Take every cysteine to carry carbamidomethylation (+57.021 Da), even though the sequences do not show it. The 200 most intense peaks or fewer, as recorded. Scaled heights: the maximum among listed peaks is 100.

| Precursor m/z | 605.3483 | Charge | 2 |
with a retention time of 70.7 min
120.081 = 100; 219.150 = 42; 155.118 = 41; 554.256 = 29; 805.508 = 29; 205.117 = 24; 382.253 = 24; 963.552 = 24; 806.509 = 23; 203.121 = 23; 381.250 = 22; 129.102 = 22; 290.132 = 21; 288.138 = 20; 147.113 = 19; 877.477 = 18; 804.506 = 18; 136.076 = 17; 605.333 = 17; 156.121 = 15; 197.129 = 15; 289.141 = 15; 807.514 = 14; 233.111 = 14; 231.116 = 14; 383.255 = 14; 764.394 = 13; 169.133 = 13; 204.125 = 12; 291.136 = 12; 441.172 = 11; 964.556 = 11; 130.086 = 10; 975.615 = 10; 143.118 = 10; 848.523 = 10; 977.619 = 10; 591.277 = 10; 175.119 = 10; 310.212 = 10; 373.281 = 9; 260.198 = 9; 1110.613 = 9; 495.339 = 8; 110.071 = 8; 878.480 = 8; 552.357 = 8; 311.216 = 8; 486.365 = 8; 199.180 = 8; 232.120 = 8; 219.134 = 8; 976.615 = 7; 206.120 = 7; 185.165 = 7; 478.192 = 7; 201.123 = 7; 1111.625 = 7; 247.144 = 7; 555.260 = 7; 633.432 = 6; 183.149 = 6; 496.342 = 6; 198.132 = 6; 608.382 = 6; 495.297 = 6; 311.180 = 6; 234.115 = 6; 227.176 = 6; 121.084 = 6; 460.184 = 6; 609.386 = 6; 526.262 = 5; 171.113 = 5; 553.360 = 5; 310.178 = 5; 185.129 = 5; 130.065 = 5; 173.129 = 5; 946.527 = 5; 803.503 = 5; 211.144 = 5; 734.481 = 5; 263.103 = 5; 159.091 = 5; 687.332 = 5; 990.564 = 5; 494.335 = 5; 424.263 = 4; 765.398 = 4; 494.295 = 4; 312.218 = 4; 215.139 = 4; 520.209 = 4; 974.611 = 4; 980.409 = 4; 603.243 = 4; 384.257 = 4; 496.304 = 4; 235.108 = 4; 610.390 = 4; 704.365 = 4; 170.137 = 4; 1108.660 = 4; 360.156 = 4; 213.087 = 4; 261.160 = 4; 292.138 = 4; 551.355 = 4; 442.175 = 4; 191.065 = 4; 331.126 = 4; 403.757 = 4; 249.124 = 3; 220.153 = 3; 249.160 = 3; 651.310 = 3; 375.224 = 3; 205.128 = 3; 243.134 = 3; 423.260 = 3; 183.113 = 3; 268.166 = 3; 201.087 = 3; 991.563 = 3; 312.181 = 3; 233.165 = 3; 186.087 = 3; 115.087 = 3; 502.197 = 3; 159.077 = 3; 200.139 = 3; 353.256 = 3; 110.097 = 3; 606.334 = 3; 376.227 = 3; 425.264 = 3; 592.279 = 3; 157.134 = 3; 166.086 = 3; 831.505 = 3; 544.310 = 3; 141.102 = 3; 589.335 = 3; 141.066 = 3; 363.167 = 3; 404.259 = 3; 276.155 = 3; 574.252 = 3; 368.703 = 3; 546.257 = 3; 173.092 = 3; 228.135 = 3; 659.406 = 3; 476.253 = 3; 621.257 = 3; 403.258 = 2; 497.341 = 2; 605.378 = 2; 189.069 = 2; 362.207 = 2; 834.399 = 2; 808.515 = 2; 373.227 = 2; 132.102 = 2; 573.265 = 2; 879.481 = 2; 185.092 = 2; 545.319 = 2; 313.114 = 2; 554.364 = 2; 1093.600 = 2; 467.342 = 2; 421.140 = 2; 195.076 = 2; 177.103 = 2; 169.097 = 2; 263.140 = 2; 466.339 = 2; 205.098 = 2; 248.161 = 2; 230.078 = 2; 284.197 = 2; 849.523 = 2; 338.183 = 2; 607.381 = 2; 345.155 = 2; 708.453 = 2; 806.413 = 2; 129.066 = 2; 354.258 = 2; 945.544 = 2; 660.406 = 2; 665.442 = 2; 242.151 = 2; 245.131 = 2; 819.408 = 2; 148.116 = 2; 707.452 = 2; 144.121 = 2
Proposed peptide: VFDNTFLLLK [99%]
Monoisotopic mass: 1208.6805 Da
Matched intensity: 25%
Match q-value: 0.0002
Residues whose order the peaks leave open: none
Assignments: F immonium (120.081), F immonium iso1 (121.084), y1-H2O (129.102), y1-NH3 (130.086), y1 (147.113), y1 iso1 (148.116), a2 (219.150), a2 iso1 (220.153), b2 (247.144), y2 (260.198), internal DNT-H2O (313.114), internal DNT (331.126), internal NTF-H2O (345.155), internal TFL (362.207), internal NTF (363.167), y3 (373.281), internal NTFL (476.253), internal FDNT (478.192), y4 (486.365), y5 (633.432), y6 (734.481), b7-H2O (819.408), y7-NH3 (831.505), y7 (848.523), y7 iso1 (849.523), y8-H2O (945.544), y8-NH3 (946.527), y8 (963.552), y8 iso1 (964.556), y9-NH3 (1093.600), y9 (1110.613), y9 iso1 (1111.625)

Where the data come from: Digestion was done with trypsin. Fragmentation: HCD; instrument: Orbitrap Exploris 480.